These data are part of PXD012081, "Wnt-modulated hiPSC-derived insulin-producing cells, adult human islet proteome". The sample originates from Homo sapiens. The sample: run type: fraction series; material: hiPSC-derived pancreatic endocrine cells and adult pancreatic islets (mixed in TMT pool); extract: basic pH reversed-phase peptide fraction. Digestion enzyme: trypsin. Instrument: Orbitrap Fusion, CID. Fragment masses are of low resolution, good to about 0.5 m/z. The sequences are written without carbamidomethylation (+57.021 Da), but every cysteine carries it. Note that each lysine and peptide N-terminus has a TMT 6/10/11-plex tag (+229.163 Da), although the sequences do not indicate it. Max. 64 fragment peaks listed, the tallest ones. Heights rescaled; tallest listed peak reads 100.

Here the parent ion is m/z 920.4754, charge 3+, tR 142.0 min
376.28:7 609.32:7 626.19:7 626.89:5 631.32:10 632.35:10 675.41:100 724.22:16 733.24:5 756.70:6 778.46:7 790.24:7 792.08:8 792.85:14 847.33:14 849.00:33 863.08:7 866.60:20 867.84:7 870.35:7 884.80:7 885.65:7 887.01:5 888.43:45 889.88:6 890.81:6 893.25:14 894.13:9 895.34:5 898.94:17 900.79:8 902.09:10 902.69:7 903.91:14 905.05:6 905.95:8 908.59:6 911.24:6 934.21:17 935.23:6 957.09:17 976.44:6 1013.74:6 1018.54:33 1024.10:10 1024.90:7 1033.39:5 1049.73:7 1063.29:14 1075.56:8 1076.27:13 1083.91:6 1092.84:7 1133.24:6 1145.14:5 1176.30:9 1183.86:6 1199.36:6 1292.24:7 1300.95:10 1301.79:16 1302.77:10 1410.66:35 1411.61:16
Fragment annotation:
733.24 y(7)
790.24 y(8)
847.33 y(9)
934.21 y(10)
1063.29 y(11)
1176.30 y(12)
1410.66 y(14)
1018.54 y(20)^2
1076.27 y(21)^2
1183.86 y(23)^2
609.32 b(3)
724.22 b(4)
675.41 b(10)^2
756.70 b(11)^2
792.85 b(12)^2
849.00 b(13)^2
957.09 b(15)^2
1013.74 b(17)^2
1092.84 b(19)^2
1033.39 b(7)-NH3
935.23 y(10) iso1
1411.61 y(14) iso1
Candidate: YSEDRIGLADYALESGGASVISTR
Estimated probability: 0.99
Modified residues: only the fixed ones
Calculated monoisotopic mass: 2758.3976 Da
From protein: SUN domain-containing protein 2 (SUN2, Q9UH99)
Organism: Homo sapiens
Observed mass: 2758.404 Da
Order taken from the database: S2-E3, R5-D10, A18-S19, V20-R24